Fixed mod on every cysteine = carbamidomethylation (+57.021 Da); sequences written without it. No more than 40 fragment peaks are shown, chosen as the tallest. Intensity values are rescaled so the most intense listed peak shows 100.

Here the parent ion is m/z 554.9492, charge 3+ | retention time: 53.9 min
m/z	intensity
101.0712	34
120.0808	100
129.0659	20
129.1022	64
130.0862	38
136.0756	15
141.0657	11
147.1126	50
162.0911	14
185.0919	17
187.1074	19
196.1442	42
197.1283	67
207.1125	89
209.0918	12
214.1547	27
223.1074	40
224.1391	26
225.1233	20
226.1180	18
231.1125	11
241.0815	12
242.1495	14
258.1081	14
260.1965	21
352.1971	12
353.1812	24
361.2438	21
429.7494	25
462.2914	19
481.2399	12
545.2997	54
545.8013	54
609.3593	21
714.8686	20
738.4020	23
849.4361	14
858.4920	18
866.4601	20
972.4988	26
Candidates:
1. SFDVNKPGSEVENLK, 0.90
Chemical formula: C72H115N19O26
Theoretical neutral mass: 1661.8261 Da
Mass error: -0.2 ppm
Explained intensity: 35%
Bonds covered: 4 of 14
Precursor neutral mass: 1661.826 Da
Labelled peaks:
immonium F 120.0808
y1-H2O 129.1022
y1-NH3 130.0862
y1 147.1126
a2 207.1125
y2 260.1965
y13++ 714.8686
y9 972.4988
Another precursor seems to contribute: QLQEFTTLK, 2+, precursor 554.31. Ions: b2 242.1495, y3 361.2438, y4 462.2914, y5 609.3593, y6 738.4020, y7 866.4601

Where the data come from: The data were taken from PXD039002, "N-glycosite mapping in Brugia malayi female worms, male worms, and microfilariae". The origin of the sample is Brugia malayi. Sample conditions: material: microfilariae; time: microfilariae; treatment: PNGase F deglycosylation in 18O water; extract: total tryptic peptides (no enrichment). The peptides come from proteins digested with trypsin. Instrument used: Q Exactive. Fragmentation used: HCD.